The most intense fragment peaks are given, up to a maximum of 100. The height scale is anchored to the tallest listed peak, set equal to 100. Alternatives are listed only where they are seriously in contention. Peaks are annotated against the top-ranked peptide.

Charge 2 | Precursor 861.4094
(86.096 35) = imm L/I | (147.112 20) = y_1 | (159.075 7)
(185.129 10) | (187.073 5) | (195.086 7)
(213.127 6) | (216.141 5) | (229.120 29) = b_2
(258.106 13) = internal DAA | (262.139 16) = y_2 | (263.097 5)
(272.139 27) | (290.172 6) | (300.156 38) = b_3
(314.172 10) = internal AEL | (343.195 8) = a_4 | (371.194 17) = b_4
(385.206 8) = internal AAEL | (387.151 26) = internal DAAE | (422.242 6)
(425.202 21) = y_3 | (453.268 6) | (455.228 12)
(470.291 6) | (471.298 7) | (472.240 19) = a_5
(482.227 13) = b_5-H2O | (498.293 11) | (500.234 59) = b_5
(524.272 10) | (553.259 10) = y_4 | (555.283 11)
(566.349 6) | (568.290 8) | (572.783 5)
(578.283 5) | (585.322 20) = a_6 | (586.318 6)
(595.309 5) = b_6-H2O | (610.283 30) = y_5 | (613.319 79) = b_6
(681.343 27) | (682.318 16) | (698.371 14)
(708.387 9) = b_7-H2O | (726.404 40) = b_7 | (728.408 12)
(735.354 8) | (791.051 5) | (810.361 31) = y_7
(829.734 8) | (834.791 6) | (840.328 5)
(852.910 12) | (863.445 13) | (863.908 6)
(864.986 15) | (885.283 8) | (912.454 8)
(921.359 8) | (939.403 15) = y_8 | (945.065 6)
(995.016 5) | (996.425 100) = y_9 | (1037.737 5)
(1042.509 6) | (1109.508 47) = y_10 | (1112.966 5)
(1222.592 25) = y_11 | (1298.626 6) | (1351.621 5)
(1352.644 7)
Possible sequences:
1) LDAAELLGEEAGQYDK, probability 99%
Mods: none
Molecular formula: C74H116N18O29
Intensity explained: 65%
Bonds covered: 13 of 15
Measured neutral mass: 1720.804 Da
Order taken from the database: L1-D2, E10-A11

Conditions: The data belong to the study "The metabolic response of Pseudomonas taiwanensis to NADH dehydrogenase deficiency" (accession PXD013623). Sample source (organism): Pseudomonas taiwanensis. Cells sampled at OD600 0.5, 2.5 and after glucose depletion; proteins extracted from biomass and prepared for shotgun proteomics by a published protocol; LC-MS on an Agilent 6550 iFunnel Q-TOF. Sample details: strain: VLB120; material: cells. The proteins had been digested by trypsin. MS instrument: 6550 iFunnel Q-TOF LC/MS.